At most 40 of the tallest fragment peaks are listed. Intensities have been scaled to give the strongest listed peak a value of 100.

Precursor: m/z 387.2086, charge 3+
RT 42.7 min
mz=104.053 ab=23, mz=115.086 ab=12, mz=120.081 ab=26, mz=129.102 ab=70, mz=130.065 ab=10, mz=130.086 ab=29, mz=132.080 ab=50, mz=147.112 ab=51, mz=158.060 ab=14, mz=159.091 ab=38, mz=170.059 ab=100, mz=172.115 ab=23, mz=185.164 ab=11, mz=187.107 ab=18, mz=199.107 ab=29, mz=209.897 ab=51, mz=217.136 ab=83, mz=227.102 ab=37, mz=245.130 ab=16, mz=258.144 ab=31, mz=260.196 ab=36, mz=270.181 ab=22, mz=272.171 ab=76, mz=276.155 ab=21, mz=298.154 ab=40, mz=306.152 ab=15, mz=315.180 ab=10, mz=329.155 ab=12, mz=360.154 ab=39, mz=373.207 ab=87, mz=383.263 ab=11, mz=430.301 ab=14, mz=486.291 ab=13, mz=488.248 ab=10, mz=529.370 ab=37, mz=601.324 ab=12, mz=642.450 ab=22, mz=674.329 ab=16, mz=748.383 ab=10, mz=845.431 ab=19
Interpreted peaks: {"147.112": "y1", "276.155": "y2", "373.207": "y3", "187.107": "y3(2+)", "486.291": "y4", "601.324": "y5", "748.383": "y6", "845.431": "y7", "315.180": "b2", "674.329": "b5", "129.102": "y1-H2O", "130.086": "y1-NH3", "258.144": "y2-H2O", "298.154": "b2-NH3", "329.155": "b5-NH3(2+)", "360.154": "PFD internal", "488.248": "KPFD internal", "120.081": "imm F", "159.091": "imm W"}
Suggested sequence: WKPFDLPEK
Posterior probability: 0.99
Alternative assignments: nothing close
Chemical formula: C57H82N12O14
Calculated mass: 1158.6073 Da
Matched intensity: 44%
From protein: Homogentisate 1,2-dioxygenase (LOC116303950, A0A6P8IQS8)
Residues: 95-103
Neutral mass: 1158.604 Da
Order not fixed by the main ion series: W1-K2

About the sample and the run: Species of origin: Actinia fragacea. Conditions of this sample: extract: SDT buffer protein extract, trypsin digest. The proteins were cleaved with trypsin. Instrument: Q Exactive HF (fragmentation by HCD).